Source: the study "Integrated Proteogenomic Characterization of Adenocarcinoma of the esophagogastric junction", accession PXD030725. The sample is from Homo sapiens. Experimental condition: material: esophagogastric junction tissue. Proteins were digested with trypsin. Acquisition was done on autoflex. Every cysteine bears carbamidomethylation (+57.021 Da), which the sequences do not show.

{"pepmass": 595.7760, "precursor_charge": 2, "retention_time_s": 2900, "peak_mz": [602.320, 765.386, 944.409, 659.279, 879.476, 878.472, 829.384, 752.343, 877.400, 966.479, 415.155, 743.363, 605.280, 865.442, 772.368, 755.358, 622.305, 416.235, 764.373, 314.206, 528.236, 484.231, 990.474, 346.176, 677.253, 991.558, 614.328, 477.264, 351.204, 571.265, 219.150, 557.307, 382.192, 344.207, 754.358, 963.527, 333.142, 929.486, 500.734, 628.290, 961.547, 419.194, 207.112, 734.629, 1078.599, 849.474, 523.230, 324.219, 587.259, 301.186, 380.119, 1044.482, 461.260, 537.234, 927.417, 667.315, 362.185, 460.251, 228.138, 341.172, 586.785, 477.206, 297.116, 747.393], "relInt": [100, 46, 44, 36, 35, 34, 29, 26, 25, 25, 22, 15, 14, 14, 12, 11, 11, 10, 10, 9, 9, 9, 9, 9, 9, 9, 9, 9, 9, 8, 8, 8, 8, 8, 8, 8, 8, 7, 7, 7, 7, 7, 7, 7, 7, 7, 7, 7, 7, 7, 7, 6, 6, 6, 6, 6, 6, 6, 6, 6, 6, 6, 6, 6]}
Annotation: 415.155 -> y_4, 528.236 -> y_5, 659.279 -> y_6, 772.368 -> y_7, 829.384 -> y_8, 944.409 -> y_9, 419.194 -> b_4, 754.358 -> y_7-H2O, 219.150 -> a_2, 587.259 -> p-NH3²⁺, 382.192 -> MIH internal
First choice: FVDGLMIHSGD - 99%
PTMs: none; Theoretical neutral mass: 1189.5438 Da; Precursor error: -5.3 ppm; Share of listed intensity explained: 22%; Protein match: Small ribosomal subunit protein uS3 (RPS3, P23396); Position in protein: 152-162